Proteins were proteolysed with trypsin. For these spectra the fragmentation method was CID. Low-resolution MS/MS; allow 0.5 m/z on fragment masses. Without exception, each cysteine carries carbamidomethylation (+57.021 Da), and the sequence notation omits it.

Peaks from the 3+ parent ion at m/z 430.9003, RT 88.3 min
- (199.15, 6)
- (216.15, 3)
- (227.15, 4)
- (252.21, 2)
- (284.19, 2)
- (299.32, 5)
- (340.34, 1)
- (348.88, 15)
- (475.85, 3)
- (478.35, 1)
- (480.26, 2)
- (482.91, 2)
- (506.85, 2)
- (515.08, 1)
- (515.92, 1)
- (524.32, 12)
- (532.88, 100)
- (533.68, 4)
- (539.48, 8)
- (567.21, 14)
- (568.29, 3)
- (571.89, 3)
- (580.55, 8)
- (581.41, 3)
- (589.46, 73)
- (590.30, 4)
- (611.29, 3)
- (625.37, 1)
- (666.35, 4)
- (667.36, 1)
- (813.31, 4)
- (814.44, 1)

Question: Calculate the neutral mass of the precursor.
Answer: 1289.679 Da, the result of (m/z minus 1.00728) times 3.

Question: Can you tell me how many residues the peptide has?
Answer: It contains 11 residues.

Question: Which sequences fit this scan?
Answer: {"ILNHFVSDAFK": 0.99}

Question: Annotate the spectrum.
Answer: {"532.88": "y9 2+", "589.46": "y10 2+", "567.21": "y5", "199.15": "a2", "227.15": "b2", "813.31": "y7", "666.35": "y6", "568.29": "y5 13C", "475.85": "y8 2+", "480.26": "y4", "625.37": "b5", "814.44": "y7 13C", "667.36": "y6 13C"}

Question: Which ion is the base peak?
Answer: The peak at m/z 532.88 comes from y9 2+, that is, the last 9 residues (NHFVSDAFK), charge 2+.

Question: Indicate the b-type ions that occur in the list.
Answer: b2 and b5.